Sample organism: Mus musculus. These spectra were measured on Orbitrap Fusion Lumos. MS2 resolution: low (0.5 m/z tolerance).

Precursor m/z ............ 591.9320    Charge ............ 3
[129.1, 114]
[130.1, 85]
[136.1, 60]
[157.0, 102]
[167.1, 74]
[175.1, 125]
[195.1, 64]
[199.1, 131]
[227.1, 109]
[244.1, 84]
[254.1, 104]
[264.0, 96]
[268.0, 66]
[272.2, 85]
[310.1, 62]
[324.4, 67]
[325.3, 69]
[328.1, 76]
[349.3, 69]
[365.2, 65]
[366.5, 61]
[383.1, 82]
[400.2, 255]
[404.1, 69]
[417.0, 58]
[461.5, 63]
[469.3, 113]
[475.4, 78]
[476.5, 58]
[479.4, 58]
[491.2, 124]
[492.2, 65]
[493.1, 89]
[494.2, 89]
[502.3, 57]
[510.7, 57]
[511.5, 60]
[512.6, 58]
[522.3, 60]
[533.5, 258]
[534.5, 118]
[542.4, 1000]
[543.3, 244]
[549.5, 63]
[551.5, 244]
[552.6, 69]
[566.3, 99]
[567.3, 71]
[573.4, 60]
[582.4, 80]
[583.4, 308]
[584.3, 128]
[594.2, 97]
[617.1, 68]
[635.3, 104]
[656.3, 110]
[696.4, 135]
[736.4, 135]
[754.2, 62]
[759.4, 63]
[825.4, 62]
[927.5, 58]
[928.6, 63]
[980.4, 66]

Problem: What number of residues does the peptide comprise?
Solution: Its length is 15 residues.

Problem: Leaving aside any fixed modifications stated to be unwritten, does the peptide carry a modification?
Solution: Yes, it has phosphorylation on S12.

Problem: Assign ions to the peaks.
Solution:
175.1 → y_1
400.2 → y_3
510.7 → y_8^2+
199.1 → b_2
328.1 → b_3
566.3 → b_5
754.2 → b_7
980.4 → b_9
157.0 → y_1-H2O
469.3 → y_4-H3PO4
583.4 → y_5-H3PO4
696.4 → y_6-H3PO4
825.4 → y_7-H3PO4
310.1 → b_3-H2O
635.3 → b_6-H2O
736.4 → b_13^2+ or b_7-H2O
584.3 → y_5-H3PO4 M+1

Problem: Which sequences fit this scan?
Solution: TPEHTSTPELNS(ph)PQR, very high

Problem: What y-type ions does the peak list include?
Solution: y1, y3 and y8.